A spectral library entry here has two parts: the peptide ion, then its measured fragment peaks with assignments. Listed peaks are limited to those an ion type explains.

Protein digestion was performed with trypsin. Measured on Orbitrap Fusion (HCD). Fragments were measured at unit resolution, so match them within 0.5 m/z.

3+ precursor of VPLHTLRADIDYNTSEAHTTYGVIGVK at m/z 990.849
129.12 Th / 717 "y1-H2O"
147.12 Th / 770 "y1"
246.24 Th / 328 "y2"
303.15 Th / 1000 "y3"
416.29 Th / 564 "y4"
572.42 Th / 278 "y6"
573.49 Th / 393 "y11²⁺"
616.31 Th / 555 "b11²⁺"
732.05 Th / 360 "y14²⁺"
735.46 Th / 286 "y7"
805.56 Th / 499 "b14²⁺"
819.53 Th / 459 "b22³⁺ or y8-NH3"
836.46 Th / 359 "y8"
870.47 Th / 430 "y16²⁺ or b8-H2O"
888.10 Th / 429 "y24³⁺"
937.45 Th / 884 "y9"
949.44 Th / 768 "b17²⁺"
957.99 Th / 965 "y26³⁺"
1003.54 Th / 670 "b9"
1017.41 Th / 326 "b18²⁺"
1068.16 Th / 465 "b19²⁺"
1074.48 Th / 920 "y10"
1075.63 Th / 395 "y10 iso1"
1116.80 Th / 537 "b10"
1145.49 Th / 561 "y11"
1146.52 Th / 299 "y11 iso1"
1228.73 Th / 551 "b22²⁺"
1231.54 Th / 559 "b11"
1232.59 Th / 405 "b11 iso1"
1278.22 Th / 793 "b23²⁺"
1331.56 Th / 453 "y24²⁺"
1334.91 Th / 587 "b24²⁺"
1362.98 Th / 663 "b25²⁺"
1508.71 Th / 298 "b13"
Certainty: near certain, 99%

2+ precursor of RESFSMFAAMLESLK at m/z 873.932
129.10 Th / 967 "a1"
147.09 Th / 673 "y1"
260.15 Th / 499 "y2"
347.13 Th / 782 "y3"
373.07 Th / 356 "b3"
476.29 Th / 368 "y4"
514.31 Th / 767 "b9²⁺"
589.28 Th / 244 "y5"
636.33 Th / 333 "b11²⁺"
703.38 Th / 326 "y6-NH3"
744.29 Th / 277 "b13²⁺"
791.45 Th / 306 "y7"
864.74 Th / 508 "precursor-H2O²⁺"
956.45 Th / 401 "b8"
999.48 Th / 356 "a9"
1027.40 Th / 969 "b9"
1158.46 Th / 1000 "b10"
1159.44 Th / 505 "b10 iso1"
1243.54 Th / 258 "a11"
1271.54 Th / 280 "b11"
1400.54 Th / 858 "b12"
1401.67 Th / 340 "b12 iso1"
1487.64 Th / 430 "b13"
1600.72 Th / 287 "b14"
Certainty: near certain, 99%

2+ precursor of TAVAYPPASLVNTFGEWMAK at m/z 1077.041
129.15 Th / 141 "y1-H2O"
136.03 Th / 161 "Y immonium"
147.09 Th / 100 "y1"
159.00 Th / 125 "W immonium"
173.04 Th / 127 "b2"
218.18 Th / 67 "y2"
272.11 Th / 297 "b3"
315.13 Th / 79 "a4"
343.22 Th / 316 "b4"
478.22 Th / 107 "a5"
488.15 Th / 74 "b5-H2O"
506.25 Th / 71 "b5"
535.24 Th / 53 "y4"
824.57 Th / 1000 "y15²⁺"
868.38 Th / 57 "y7"
1083.40 Th / 76 "y9"
1182.50 Th / 92 "y10"
1183.55 Th / 60 "y10 iso1"
1184.63 Th / 56 "b12"
1295.69 Th / 59 "y11"
1382.65 Th / 73 "y12"
1383.73 Th / 59 "y12 iso1"
1550.72 Th / 89 "y14"
1647.74 Th / 396 "y15"
1648.70 Th / 469 "y15 iso1"
Certainty: near certain, 99%